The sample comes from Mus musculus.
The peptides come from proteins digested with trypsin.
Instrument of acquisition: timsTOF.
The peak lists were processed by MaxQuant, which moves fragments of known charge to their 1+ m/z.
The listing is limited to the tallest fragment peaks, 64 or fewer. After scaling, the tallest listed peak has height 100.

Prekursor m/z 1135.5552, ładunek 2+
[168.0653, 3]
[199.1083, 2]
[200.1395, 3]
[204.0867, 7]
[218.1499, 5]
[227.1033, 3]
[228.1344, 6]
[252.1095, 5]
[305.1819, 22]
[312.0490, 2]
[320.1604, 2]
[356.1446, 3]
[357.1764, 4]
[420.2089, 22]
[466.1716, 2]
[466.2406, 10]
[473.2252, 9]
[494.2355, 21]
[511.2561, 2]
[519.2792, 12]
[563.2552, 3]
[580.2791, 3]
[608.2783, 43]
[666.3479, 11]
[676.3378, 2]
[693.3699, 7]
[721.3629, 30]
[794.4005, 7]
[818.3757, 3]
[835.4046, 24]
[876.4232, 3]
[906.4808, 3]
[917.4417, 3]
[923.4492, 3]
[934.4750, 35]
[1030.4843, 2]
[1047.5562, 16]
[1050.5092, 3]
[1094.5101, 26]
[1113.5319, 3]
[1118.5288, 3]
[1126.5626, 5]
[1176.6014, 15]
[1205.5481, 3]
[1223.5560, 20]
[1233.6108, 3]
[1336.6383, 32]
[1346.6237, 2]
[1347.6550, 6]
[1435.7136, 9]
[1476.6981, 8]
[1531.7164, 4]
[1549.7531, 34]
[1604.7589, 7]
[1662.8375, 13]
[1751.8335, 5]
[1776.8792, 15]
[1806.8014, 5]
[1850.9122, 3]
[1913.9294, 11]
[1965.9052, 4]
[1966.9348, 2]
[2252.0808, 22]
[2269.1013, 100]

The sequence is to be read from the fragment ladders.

Taking the precursor at m/z 1135.5552 with its charge of 2+, we get a neutral mass of 2269.096 Da.

y-ion series, C-terminus onward, starting at 19.018 (water plus a proton):
y2 218.1499: +199.1321 = a gap that may be A + K (this step gives no order)
y3 305.1819: +87.0320 = S
y4 420.2089: +115.0270 = D
y5 519.2792: +99.0703 = V
y6 666.3479: +147.0687 = F
y7 794.4005: +128.0526 = Q
y8 923.4492: +129.0487 = E
y10 1094.5101: +171.0609 = a gap that may be G + N (this step gives no order)
y11 1223.5560: +129.0459 = E
y12 1336.6383: +113.0823 = L/I
y13 1435.7136: +99.0753 = V
y14 1549.7531: +114.0395 = N
y15 1662.8375: +113.0844 = L/I
y16 1776.8792: +114.0417 = N
y17 1913.9294: +137.0502 = H
Between the last y ion and the whole peptide (MH+): 356.17 = a stretch that the mass alone does not identify

b ladder as read from the N-terminus, with a proton (1.007) as the base:
b2 228.1344: +227.1271 = a gap that may be A + R, or L/I + N, or Q + V (this step gives no order)
b3 357.1764: +129.0420 = E
b4 494.2355: +137.0591 = H
b5 608.2783: +114.0428 = N
b6 721.3629: +113.0846 = L/I
b7 835.4046: +114.0417 = N
b8 934.4750: +99.0704 = V
b9 1047.5562: +113.0812 = L/I
b10 1176.6014: +129.0452 = E
b11 1233.6108: +57.0094 = G
b12 1347.6550: +114.0442 = N
b13 1476.6981: +129.0431 = E
b14 1604.7589: +128.0608 = Q
b15 1751.8335: +147.0746 = F
b16 1850.9122: +99.0787 = V

Together the steps give <227.1271>EHNLNVLEGNEQFVDS<199.1321>, with each open stretch written as its mass. Mass does not tell L from I, so L stands for either.

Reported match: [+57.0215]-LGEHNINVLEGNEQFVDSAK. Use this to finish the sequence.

The gap of 227.1271 is [+57.0215]-LG, calculated 227.127.
The gap of 199.1321 is AK, calculated 199.132.
The whole peptide comes to 2269.097 Da, against 2269.096 measured.

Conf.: fairly confident
Annotation:
y2: 218.1499
y3: 305.1819
y4: 420.2089
y5: 519.2792
y6: 666.3479
y7: 794.4005
y8: 923.4492
y10: 1094.5101
y11: 1223.5560
y12: 1336.6383
y13: 1435.7136
y14: 1549.7531
y15: 1662.8375
y16: 1776.8792
y17: 1913.9294
y19++: 1050.5092
b2: 228.1344
b3: 357.1764
b4: 494.2355
b5: 608.2783
b6: 721.3629
b7: 835.4046
b8: 934.4750
b9: 1047.5562
b10: 1176.6014
b11: 1233.6108
b12: 1347.6550
b13: 1476.6981
b14: 1604.7589
b15: 1751.8335
b15++: 876.4232
b16: 1850.9122
y11-H2O: 1205.5481
b7-NH3: 818.3757
b8-NH3: 917.4417
a2: 200.1395
a4: 466.2406
a6: 693.3699
a8: 906.4808
precursor-H2O++: 1126.5626
int. HN: 252.1095